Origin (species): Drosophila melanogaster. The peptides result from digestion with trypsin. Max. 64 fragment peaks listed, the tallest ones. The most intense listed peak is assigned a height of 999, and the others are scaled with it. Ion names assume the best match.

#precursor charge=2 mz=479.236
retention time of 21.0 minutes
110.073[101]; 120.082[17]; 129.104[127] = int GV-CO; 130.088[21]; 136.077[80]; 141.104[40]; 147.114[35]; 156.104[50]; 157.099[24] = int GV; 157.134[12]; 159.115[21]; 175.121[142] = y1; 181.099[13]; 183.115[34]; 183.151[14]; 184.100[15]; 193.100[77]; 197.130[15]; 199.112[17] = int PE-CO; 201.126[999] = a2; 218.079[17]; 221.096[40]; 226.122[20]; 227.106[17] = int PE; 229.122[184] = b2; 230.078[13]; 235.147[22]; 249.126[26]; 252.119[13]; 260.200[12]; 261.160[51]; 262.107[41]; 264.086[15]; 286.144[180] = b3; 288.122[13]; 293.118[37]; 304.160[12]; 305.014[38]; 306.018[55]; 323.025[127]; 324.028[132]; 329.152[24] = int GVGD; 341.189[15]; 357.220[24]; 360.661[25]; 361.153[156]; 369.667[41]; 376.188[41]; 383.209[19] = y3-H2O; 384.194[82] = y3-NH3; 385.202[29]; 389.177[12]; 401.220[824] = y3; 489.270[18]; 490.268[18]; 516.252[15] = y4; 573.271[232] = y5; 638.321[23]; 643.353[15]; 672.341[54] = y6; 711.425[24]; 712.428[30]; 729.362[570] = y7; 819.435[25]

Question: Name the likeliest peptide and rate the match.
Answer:
1. DIGVGDPER | 99%

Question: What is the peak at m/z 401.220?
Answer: m/z 401.220: y3, the last 3 residues (PER), charge 1+.

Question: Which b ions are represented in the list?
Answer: b2 and b3.